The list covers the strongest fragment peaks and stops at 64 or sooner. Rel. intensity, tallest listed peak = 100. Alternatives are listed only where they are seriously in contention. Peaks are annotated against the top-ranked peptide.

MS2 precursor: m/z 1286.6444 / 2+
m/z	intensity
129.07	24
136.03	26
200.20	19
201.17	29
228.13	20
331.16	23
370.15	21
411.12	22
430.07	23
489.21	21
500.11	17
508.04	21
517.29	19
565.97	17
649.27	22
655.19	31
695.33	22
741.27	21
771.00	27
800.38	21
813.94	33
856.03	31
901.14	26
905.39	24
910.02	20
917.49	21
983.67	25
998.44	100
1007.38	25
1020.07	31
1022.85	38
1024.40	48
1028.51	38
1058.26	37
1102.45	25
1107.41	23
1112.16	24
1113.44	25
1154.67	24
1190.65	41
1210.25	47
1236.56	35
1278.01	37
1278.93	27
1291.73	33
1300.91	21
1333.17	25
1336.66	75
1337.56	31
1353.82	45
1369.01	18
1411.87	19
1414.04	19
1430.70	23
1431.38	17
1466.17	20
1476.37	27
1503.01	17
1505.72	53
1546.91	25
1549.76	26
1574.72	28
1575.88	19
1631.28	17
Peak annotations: y4 430.07, y8 800.38, y10 +PT 998.44, y14 1336.66, y18(2+) 901.14, y21(2+) +PAS 1028.51, y22(2+) +F 1102.45, b2 +NL 228.13, b4 +AA 370.15, b5 +F 517.29, b10 1024.40, b12 +PD 1236.56, b16 1574.72, b5-17 500.11, b10-17 1007.38, a2 200.20, a5 489.21, p-18(2+) 1278.01, y14 13C 1337.56, b16 13C 1575.88
Interpretation: NLAAFPASHDPDPAAVPTPTATPSAR, 90%
Mods: none; Molecular formula: C113H174N32O37; Explained intensity: 36%; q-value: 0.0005; Residues whose order the peaks leave open: N1-L2, P6-S8, H9-D10, P11-D12, P13-V16, P17-T18, P19-T22, P23-R26

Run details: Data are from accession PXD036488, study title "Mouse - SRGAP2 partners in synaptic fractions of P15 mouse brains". Sample origin: Mus musculus. Sample conditions: strain: Swiss; material: brain synaptic membrane fraction; time: postnatal day 15; extract: co-immunoprecipitation, on-bead tryptic digest. Proteins were proteolysed with trypsin. Mass spectrometer Orbitrap Fusion, fragmentation HCD. The fragment scans are low resolution (about ±0.5 m/z).